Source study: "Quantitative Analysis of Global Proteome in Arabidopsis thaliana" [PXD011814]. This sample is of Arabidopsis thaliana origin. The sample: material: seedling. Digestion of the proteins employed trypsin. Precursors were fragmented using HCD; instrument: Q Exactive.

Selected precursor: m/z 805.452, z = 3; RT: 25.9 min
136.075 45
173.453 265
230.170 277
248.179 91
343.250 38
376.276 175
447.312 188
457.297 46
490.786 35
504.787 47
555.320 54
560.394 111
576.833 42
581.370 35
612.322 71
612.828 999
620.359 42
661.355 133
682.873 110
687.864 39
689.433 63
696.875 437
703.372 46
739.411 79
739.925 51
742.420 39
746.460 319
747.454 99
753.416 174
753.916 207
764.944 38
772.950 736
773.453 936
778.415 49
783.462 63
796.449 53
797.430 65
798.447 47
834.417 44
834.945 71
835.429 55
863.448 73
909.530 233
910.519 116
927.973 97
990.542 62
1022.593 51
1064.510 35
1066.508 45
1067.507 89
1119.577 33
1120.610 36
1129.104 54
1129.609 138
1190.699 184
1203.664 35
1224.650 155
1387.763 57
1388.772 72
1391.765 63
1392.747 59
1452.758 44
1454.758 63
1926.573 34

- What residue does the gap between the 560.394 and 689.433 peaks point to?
  The gap comes to 129.039. The residue that fits is glutamate (E), residue mass 129.043.

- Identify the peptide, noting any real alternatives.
  (tmt)-EK(tmt)YETN(deam)PALYGELAK(tmt)
Estimated confidence: very high

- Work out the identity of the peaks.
  136.075 -> imm Y | 230.170 -> whole tag | 376.276 -> y(1) | 447.312 -> y(2) | 504.787 -> b(4) 2+ | 555.320 -> b(5) 2+ | 560.394 -> y(3) | 612.828 -> b(6) 2+ | 661.355 -> b(7) 2+ | 687.864 -> b(8)-H2O 2+ | 689.433 -> y(4) | 696.875 -> b(8) 2+ | 746.460 -> y(5) | 753.416 -> b(9) 2+ | 753.916 -> b(9) 2+ isotope | 834.945 -> b(10) 2+ | 863.448 -> b(11) 2+ | 909.530 -> y(6) | 927.973 -> b(12) 2+ | 1022.593 -> y(7) | 1190.699 -> y(9) | 1224.650 -> b(6) | 1388.772 -> y(11)-H2O | 1392.747 -> b(8)